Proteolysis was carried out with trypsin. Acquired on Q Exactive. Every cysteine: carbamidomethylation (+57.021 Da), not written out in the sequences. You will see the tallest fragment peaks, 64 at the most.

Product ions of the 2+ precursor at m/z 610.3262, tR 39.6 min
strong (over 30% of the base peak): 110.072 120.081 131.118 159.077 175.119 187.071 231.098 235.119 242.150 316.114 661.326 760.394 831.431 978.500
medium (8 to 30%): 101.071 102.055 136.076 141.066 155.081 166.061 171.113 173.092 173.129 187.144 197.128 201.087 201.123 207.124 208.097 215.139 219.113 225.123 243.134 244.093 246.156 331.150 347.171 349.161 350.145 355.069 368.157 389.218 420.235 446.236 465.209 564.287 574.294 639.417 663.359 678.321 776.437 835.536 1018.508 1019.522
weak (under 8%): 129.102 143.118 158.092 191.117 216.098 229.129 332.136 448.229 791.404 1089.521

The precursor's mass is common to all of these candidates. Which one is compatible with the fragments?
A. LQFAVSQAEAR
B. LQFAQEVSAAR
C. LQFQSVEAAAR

A, which is LQFAVSQAEAR. Matched b and y ions stand at 10 for A, 7 for B and 6 for C.

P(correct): 99%
Peak assignments:
- immonium Q, 101.071
- immonium E, 102.055
- immonium F, 120.081
- y(1)-NH3, 158.092
- y(1), 175.119
- b(2)-NH3, 225.123
- y(2)-NH3, 229.129
- b(2), 242.150
- y(2), 246.156
- internal QFA, 347.171
- b(3), 389.218
- y(4), 446.236
- y(5), 574.294
- y(6), 661.326
- y(7), 760.394
- y(8), 831.431
- y(9), 978.500